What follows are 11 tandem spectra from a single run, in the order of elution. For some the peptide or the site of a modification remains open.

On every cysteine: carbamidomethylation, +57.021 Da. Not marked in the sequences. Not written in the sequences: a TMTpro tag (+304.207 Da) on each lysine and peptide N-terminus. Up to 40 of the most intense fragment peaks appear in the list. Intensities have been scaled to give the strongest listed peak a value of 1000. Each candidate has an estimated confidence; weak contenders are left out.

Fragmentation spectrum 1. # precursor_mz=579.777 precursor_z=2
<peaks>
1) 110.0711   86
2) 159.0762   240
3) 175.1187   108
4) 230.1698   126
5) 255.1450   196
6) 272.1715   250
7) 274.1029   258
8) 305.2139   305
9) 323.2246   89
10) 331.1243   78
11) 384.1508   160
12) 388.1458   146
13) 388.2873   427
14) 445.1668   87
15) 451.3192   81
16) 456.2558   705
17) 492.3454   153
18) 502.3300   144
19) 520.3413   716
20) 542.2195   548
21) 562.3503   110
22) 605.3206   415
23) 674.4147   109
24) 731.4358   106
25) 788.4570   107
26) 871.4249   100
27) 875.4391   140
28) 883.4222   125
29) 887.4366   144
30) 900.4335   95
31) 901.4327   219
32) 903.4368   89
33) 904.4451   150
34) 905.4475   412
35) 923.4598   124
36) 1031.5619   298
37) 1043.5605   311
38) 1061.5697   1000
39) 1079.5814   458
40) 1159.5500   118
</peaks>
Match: SGSS(+79.97)PSPR, 80% / S(+79.97)GSSPSPR, 10% / SGS(+79.97)SPSPR, 5%
Source protein: Anion exchange protein 3 (Slc4a3, P23348)
Neutral mass: 1157.539 Da
Annotation (first sequence): 175.1187 = y1 +R; 272.1715 = y2 +P; 456.2558 = y4 +PS; 384.1508 = y7^2 +GSS(+79.97); 255.1450 = y2-17; 605.3206 = b4-98; 305.2139 = cleaved tag

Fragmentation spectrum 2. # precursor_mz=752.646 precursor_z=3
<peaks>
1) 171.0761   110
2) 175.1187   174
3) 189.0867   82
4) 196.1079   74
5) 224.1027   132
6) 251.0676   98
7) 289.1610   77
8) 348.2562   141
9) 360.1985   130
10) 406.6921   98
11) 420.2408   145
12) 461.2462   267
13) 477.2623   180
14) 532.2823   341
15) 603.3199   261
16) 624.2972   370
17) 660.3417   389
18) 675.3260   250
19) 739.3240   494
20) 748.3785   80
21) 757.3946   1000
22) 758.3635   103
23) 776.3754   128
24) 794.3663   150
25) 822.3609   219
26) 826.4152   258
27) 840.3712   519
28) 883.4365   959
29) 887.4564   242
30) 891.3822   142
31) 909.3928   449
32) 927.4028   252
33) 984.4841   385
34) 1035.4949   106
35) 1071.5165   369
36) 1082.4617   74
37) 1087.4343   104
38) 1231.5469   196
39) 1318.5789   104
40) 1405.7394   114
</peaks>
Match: DGM(+15.99)DTSCSTGS(+79.97)PGAATANR, 99%
PTMs: oxidation on M3 and phosphorylation on S11
Backbone bonds with an ion: 16 of 18
Source protein: Sphingosine 1-phosphate receptor 5 (S1pr5, Q9JKM5)
Neutral mass: 2254.916 Da
Annotation: 175.1187 = y1 +R; 289.1610 = y2 +N; 360.1985 = y3 +A; 461.2462 = y4 +T; 532.2823 = y5 +A; 603.3199 = y6 +A; 660.3417 = y7 +G; 757.3946 = y8 +P; 1082.4617 = y11 +TGS(+79.97); 420.2408 = b1 +D; 477.2623 = b2 +G; 624.2972 = b3 +M(+15.99); 739.3240 = b4 +D; 840.3712 = b5 +T; 927.4028 = b6 +S; 1087.4343 = b7 +C; 826.4152 = y9-98; 883.4365 = y10-98; 984.4841 = y11-98; 1071.5165 = y12-98; 1231.5469 = y13-98; 1318.5789 = y14-98; 675.3260 = b4-64; 776.3754 = b5-64; 822.3609 = b5-18; 909.3928 = b6-18; 171.0761 = int TS-18; 189.0867 = int TS

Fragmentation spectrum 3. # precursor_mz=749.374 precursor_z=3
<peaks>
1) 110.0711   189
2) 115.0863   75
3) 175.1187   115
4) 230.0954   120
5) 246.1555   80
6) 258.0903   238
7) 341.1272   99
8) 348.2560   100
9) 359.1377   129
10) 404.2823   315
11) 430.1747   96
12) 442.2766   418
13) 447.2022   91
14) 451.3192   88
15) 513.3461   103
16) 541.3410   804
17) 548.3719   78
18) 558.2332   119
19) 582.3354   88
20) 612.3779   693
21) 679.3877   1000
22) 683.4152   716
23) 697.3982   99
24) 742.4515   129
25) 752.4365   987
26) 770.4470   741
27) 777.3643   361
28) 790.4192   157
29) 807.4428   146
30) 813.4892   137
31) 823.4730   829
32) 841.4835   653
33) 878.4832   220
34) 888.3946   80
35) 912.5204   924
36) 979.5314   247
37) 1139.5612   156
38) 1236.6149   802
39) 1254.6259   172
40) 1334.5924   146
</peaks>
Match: VHAASAAPCTAQPAS(+79.97)PVAR, 99%
PTMs: phosphorylation on S15
Backbone bonds with an ion: 11 of 18
Source protein: SH2 domain containing 3C (Predicted) (Sh2d3c, A6JU82)
Neutral mass: 2245.100 Da
Annotation: 175.1187 = y1 +R; 246.1555 = y2 +A; 442.2766 = y4 +PV; 777.3643 = y7 +PAS(+79.97); 1334.5924 = y12; 404.2823 = b1 +V; 541.3410 = b2 +H; 612.3779 = b3 +A; 683.4152 = b4 +A; 770.4470 = b5 +S; 841.4835 = b6 +A; 912.5204 = b7 +A; 582.3354 = y6-98; 679.3877 = y7-98; 807.4428 = y8-98; 888.3946 = y8-17; 878.4832 = y9-98; 979.5314 = y10-98; 1139.5612 = y11-98; 1236.6149 = y12-98; 752.4365 = b5-18; 823.4730 = b6-18; 513.3461 = a2; 742.4515 = a5; 813.4892 = a6; 230.0954 = int PC-28; 258.0903 = int PC; 341.1272 = int PCT-18; 359.1377 = int PCT; 430.1747 = int APCT; 558.2332 = int PCTAQ; 110.0711 = immonium H

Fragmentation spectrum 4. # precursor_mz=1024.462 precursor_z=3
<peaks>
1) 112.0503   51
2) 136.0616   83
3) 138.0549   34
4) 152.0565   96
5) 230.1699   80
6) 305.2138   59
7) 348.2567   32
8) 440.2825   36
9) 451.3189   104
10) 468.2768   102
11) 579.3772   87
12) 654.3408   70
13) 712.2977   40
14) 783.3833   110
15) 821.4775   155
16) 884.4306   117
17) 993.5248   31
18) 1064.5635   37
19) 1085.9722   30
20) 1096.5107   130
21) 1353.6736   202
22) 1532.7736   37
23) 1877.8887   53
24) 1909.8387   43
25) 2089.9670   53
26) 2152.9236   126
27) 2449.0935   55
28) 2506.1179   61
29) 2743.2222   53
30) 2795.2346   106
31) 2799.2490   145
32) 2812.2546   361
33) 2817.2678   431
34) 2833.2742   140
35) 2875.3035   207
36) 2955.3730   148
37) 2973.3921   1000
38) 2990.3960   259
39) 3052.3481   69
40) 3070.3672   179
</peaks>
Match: YGEETPDESENRS(+79.97)EAGDNQGAK, 80% / YGEETPDES(+79.97)ENRSEAGDNQGAK, 20%
Source protein: SPARC-like protein 1 (Sparcl1, P24054)
Neutral mass: 3070.364 Da
Annotation (first sequence): 451.3189 = y1 +K; 579.3772 = y3 +GA; 821.4775 = y5 +NQ; 993.5248 = y7 +GD; 1064.5635 = y8 +A; 468.2768 = b1 +Y; 654.3408 = b3 +GE; 783.3833 = b4 +E; 884.4306 = b5 +T; 1096.5107 = b7 +PD; 1532.7736 = y12-98; 1877.8887 = y15-98; 2089.9670 = y17-98; 2449.0935 = y20-98; 2506.1179 = y21-98; 1909.8387 = b14-98; 2152.9236 = b17-98; 440.2825 = a1; 305.2138 = cleaved tag

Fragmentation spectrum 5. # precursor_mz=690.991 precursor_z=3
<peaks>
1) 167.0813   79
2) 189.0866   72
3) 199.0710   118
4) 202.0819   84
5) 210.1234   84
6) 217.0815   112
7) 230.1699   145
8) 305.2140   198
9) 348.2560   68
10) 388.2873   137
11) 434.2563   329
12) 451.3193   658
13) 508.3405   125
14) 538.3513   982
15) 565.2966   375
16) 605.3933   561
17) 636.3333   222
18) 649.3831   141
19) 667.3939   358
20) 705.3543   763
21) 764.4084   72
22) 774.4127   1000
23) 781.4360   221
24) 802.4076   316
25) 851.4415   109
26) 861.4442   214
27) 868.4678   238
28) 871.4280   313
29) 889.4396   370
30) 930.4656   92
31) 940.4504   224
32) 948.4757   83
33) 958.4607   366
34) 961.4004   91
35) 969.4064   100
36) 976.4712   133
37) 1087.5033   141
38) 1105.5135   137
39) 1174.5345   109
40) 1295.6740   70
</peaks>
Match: EMAS(+79.97)PSSESNESK, 98%
PTMs: phosphorylation on S4
Backbone bonds with an ion: 8 of 12
Source protein: SEC23-interacting protein (Sec23ip, A6IA18)
Neutral mass: 2069.951 Da
Annotation: 451.3193 = y1 +K; 538.3513 = y2 +S; 667.3939 = y3 +E; 781.4360 = y4 +N; 868.4678 = y5 +S; 434.2563 = b1 +E; 565.2966 = b2 +M; 636.3333 = b3 +A; 649.3831 = y3-18; 764.4084 = y4-17; 851.4415 = y5-17; 705.3543 = b4-98; 802.4076 = b5-98; 889.4396 = b6-98; 969.4064 = b6-18; 976.4712 = b7-98; 1105.5135 = b8-98; 189.0866 = int SE-28; 199.0710 = int SE-18; 202.0819 = int SN; 217.0815 = int SE; 305.2140 = cleaved tag

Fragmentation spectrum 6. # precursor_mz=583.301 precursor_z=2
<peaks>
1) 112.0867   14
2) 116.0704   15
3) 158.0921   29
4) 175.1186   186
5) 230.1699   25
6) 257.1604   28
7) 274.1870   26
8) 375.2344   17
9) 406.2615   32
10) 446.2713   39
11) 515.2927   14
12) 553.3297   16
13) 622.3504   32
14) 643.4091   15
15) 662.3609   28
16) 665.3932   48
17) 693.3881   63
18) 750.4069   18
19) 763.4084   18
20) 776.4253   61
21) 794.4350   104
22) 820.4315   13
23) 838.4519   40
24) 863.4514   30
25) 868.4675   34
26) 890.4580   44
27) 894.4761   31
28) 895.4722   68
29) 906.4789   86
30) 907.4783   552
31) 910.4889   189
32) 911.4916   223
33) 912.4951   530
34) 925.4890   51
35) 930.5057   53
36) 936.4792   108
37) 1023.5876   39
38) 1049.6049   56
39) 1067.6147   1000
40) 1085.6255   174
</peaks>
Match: TFS(+79.97)ATVR, 90%
PTMs: phosphorylation on S3
Backbone bonds with an ion: 6 of 6
Source protein: Calcium-regulated heat stable protein 1 (Carhsp1, Q9WU49)
Neutral mass: 1164.587 Da
Annotation: 175.1186 = y1 +R; 274.1870 = y2 +V; 375.2344 = y3 +T; 446.2713 = y4 +A; 406.2615 = b1 +T; 553.3297 = b2 +F; 158.0921 = y1-17; 257.1604 = y2-17; 515.2927 = y5-98; 662.3609 = y6-98; 622.3504 = b3-98; 693.3881 = b4-98; 794.4350 = b5-98; 112.0867 = immonium R-17

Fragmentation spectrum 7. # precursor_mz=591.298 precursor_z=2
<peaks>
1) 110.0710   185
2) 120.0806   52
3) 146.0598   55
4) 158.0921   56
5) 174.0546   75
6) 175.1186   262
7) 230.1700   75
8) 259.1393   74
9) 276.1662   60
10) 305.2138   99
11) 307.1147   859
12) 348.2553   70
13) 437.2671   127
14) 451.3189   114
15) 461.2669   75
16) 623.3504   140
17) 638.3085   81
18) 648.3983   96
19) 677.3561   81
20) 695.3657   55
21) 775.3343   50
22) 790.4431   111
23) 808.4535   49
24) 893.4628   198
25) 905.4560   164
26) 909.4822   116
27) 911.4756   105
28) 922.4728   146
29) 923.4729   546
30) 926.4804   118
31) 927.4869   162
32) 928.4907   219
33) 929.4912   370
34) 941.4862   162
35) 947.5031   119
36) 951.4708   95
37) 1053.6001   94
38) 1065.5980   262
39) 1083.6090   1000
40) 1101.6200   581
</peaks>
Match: SS(+79.97)FSITR, 45% / S(+79.97)SFSITR, 40%
Neutral mass: 1180.581 Da
Annotation (first sequence): 175.1186 = y1 +R; 276.1662 = y2 +T; 623.3504 = y5 +FSI; 158.0921 = y1-17; 259.1393 = y2-17; 461.2669 = b2-98; 695.3657 = b4-98; 775.3343 = b4-18; 808.4535 = b5-98; 909.4822 = b6-98; 120.0806 = immonium F; 305.2138 = cleaved tag

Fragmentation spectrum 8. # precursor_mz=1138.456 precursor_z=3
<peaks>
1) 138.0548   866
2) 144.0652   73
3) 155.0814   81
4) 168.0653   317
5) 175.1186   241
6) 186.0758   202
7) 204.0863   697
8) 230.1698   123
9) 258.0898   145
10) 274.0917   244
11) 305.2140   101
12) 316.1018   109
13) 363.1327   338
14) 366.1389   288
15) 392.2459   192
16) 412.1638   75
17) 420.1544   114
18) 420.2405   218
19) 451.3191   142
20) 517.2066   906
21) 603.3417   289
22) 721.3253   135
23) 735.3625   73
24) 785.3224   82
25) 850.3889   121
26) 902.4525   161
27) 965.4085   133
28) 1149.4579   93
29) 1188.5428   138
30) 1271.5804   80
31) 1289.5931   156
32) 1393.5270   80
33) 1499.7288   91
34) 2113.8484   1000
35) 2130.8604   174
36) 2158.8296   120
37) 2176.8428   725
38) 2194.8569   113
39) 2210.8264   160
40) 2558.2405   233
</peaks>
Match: SPNPSDGGGDTPLAQS(+79.97)DEEDGDGGGAEPGPCS, 90%
PTMs: phosphorylation on S16
Backbone bonds with an ion: 9 of 31
Neutral mass: 3412.346 Da
Annotation: 363.1327 = y3 +PCS; 420.1544 = y4 +G; 517.2066 = y5 +P; 392.2459 = b1 +S; 603.3417 = b3 +PN; 902.4525 = b6 +PSD; 1188.5428 = b10; 1289.5931 = b11 +T; 1499.7288 = b13 +PL; 1271.5804 = b11-18; 412.1638 = int PGPC; 305.2140 = cleaved tag

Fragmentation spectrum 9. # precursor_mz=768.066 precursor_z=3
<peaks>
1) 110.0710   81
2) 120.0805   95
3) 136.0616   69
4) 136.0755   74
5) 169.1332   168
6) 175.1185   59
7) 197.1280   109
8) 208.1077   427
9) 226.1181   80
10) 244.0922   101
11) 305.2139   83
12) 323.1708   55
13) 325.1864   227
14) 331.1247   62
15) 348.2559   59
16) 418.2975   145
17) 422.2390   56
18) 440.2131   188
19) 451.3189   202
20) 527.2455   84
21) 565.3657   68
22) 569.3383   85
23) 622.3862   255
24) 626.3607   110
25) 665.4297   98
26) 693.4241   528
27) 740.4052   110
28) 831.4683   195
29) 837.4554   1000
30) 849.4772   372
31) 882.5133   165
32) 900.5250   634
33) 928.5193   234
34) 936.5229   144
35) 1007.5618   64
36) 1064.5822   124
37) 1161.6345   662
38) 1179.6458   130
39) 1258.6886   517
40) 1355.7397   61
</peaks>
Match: LFGASS(+79.97)PPPGAVPNGPPLSR, 80% / LFGAS(+79.97)SPPPGAVPNGPPLSR, 20%
Source protein: Transmembrane protein 151A (Tmem151a, M0RAG0)
Neutral mass: 2301.176 Da
Annotation (first sequence): 175.1185 = y1 +R; 569.3383 = y5; 626.3607 = y6 +G; 740.4052 = y7 +N; 837.4554 = y8 +P; 936.5229 = y9 +V; 1007.5618 = y10 +A; 1064.5822 = y11 +G; 1161.6345 = y12 +P; 1258.6886 = y13 +P; 1355.7397 = y14 +P; 418.2975 = b1 +L; 565.3657 = b2 +F; 622.3862 = b3 +G; 693.4241 = b4 +A; 849.4772 = b6-98; 665.4297 = a4; 169.1332 = int VP-28; 197.1280 = int VP; 226.1181 = int PGA; 323.1708 = int PPGA; 325.1864 = int PGAV; 422.2390 = int PPGAV; 120.0805 = immonium F; 305.2139 = cleaved tag

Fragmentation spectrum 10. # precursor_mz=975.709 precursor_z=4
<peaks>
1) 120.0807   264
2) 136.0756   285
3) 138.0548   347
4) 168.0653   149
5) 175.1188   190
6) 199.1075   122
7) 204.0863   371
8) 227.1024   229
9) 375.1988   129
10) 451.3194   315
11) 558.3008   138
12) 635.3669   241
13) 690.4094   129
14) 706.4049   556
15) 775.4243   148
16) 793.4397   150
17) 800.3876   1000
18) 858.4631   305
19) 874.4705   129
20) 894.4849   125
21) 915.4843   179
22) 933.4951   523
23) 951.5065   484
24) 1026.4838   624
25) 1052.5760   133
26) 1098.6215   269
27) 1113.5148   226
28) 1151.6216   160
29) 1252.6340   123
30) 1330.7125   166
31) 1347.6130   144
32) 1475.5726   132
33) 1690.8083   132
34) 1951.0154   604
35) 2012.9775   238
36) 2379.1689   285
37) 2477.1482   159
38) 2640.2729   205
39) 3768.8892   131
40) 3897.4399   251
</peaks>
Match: SVSGASTGLSSSPLSS(+79.97)PRS(+79.97)PVFSFSPEPGVGDEAR, 45% / SVSGASTGLSSS(+79.97)PLSSPRS(+79.97)PVFSFSPEPGVGDEAR, 20% / SVSGASTGLSSSPLS(+79.97)SPRS(+79.97)PVFSFSPEPGVGDEAR, 5% / SVSGASTGLSSS(+79.97)PLSS(+79.97)PRSPVFSFSPEPGVGDEAR, 5%
Neutral mass: 3898.807 Da
Annotation (first sequence): 175.1188 = y1 +R; 375.1988 = y3 +EA; 800.3876 = y8; 1026.4838 = y10 +PE; 1113.5148 = y11 +S; 1347.6130 = y13 +SF; 1690.8083 = y16 +PVF; 635.3669 = b4; 706.4049 = b5 +A; 793.4397 = b6 +S; 894.4849 = b7 +T; 951.5065 = b8 +G; 1151.6216 = b10 +LS; 2012.9775 = y19-98; 2477.1482 = y23-98; 775.4243 = b6-18; 933.4951 = b8-18; 199.1075 = int PE-28; 227.1024 = int PE; 120.0807 = immonium F

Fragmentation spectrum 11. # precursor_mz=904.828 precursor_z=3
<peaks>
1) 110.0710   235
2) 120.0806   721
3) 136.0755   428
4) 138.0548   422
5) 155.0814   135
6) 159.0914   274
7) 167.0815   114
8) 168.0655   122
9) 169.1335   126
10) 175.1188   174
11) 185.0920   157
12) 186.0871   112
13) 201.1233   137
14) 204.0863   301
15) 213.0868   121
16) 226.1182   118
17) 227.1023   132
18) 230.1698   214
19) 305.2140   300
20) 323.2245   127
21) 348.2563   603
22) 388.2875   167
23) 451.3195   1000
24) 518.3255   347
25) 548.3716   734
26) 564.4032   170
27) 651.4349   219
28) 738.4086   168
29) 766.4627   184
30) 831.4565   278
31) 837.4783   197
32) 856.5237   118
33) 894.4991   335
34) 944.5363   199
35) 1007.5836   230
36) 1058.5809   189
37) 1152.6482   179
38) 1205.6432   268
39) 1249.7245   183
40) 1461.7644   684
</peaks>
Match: NVPTDINFANAVSDALDSLK, 99%
PTMs: only the fixed ones
Backbone bonds with an ion: 11 of 19
Source protein: Glycerophosphocholine cholinephosphodiesterase ENPP6 (Enpp6, B0BND0)
Neutral mass: 2711.462 Da
Annotation: 451.3195 = y1 +K; 564.4032 = y2 +L; 651.4349 = y3 +S; 766.4627 = y4 +D; 1152.6482 = y8; 518.3255 = b2 +NV; 831.4565 = b5 +PTD; 944.5363 = b6 +I; 1058.5809 = b7 +N; 1205.6432 = b8 +F; 1461.7644 = b11 +ANA; 186.0871 = int AN; 201.1233 = int SL; 120.0806 = immonium F; 305.2140 = cleaved tag

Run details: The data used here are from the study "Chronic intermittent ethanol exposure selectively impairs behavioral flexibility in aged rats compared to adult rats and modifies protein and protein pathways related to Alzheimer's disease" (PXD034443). The sample is from Rattus norvegicus. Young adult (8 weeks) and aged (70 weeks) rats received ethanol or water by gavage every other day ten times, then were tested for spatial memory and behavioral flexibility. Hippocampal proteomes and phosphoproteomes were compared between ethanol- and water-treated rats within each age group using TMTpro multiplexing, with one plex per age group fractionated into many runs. Sample conditions: material: hippocampus; time: aged (70 weeks old at start); extract: phosphopeptide enrichment; tmt mix: ethanol gavage and water gavage rats; fraction: 11. The peptides come from proteins digested with trypsin. Which instrument? Q Exactive HF.